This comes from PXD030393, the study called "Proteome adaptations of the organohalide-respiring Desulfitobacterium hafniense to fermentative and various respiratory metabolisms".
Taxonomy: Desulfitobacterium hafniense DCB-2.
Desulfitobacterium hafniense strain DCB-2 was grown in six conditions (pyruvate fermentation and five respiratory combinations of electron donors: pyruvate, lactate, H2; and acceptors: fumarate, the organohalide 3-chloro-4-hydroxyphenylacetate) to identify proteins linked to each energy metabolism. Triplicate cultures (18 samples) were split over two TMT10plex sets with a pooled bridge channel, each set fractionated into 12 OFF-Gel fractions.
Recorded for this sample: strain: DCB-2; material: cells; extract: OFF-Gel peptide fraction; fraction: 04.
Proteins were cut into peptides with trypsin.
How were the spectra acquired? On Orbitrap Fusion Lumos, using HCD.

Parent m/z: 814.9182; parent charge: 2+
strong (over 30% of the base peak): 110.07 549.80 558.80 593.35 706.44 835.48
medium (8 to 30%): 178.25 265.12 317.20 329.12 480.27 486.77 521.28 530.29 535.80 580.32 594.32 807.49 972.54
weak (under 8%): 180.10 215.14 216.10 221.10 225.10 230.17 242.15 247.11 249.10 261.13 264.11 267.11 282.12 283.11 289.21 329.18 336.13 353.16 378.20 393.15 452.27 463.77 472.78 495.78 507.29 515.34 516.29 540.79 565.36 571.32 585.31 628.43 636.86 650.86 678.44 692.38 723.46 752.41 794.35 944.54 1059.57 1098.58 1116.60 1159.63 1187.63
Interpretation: [+229.1629]-SYLLEHSGALM[+15.9949]Y [very strong]
Mass error: +6.1 ppm | Share of listed intensity explained: 83% | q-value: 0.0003 | Residues the ladder does not order: M11-Y12
Marked peaks: 110.07 H immonium, 216.10 int. SGA, 225.10 int. HS, 230.17 tag ion, 242.15 int. GAL, 249.10 int. EH-H2O, 261.13 int. LM[+15.9949], 264.11 int. HSG-H2O, 265.12 y2-CH4SO, 267.11 int. EH, 282.12 int. HSG, 289.21 a1, 317.20 b1, 329.12 y2, 329.18 int. SGAL, 353.16 int. HSGA, 378.20 y3-CH4SO, 452.27 a2, 480.27 b2, 486.77 b6++, 521.28 b7-H2O++, 530.29 b7++, 549.80 b8-H2O++, 558.80 b8++, 565.36 a3, 585.31 b9-H2O++, 593.35 b3, 594.32 b9++, 650.86 b10++, 678.44 a4, 706.44 b4, 794.35 y7, 807.49 a5, 835.48 b5, 944.54 a6, 972.54 b6, 1059.57 b7, 1098.58 b8-H2O, 1116.60 b8, 1159.63 a9, 1187.63 b9